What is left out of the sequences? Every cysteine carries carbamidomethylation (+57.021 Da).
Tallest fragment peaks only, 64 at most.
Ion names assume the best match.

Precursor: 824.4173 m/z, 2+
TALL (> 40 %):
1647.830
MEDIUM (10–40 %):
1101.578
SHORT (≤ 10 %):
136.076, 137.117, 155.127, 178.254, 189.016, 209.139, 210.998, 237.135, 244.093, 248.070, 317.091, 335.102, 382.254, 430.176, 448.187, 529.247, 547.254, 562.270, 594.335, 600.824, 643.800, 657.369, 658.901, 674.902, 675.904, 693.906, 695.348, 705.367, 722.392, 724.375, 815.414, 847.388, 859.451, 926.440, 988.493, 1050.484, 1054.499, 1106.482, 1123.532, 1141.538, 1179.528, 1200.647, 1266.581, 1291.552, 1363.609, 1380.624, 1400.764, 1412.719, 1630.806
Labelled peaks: 155.127 y1, 382.254 y3, 594.335 y5, 722.392 y6, 859.451 y7, 988.493 y8, 1101.578 y9, 1200.647 y10, 600.824 y10^2, 657.369 y11^2, 1400.764 y12, 248.070 b2, 335.102 b3, 448.187 b4, 547.254 b5, 926.440 b8, 1054.499 b9, 1266.581 b11, 1380.624 b12, 137.117 y1-H2O, 705.367 y6-NH3, 317.091 b3-H2O, 430.176 b4-H2O, 529.247 b5-H2O, 815.414 precursor-H2O^2, 1647.830 precursor
Top hit: SCSLVLEHQPDNIK[+8.0142]
How sure: 0.99
PTMs: a heavy SILAC label on K14
Molecular formula: C63[13C]6H114N18[15N]2O24S
Theoretical neutral mass: 1646.8178 Da
Mass error: +1.4 ppm
Bond coverage: 11 of 13
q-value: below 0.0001
Protein: Peptidyl-prolyl cis-trans isomerase FKBP8 (FKBP8, Q14318)
Residues: 294-307
Species: Homo sapiens

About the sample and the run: Species: Homo sapiens. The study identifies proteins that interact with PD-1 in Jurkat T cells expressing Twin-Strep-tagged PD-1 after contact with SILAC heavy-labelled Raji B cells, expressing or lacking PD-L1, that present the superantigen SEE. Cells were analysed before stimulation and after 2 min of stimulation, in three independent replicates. Sample conditions: strain: Jurkat T cells with heavy-labelled Raji B cells; material: PD-1-OST affinity-purified complexes from cell lysate; extract: Strep-Tactin affinity purification. The sample was digested using trypsin. Instrument = Orbitrap Fusion Lumos. Fragment m/z values are singly charged equivalents where a charge could be assigned, and as recorded otherwise.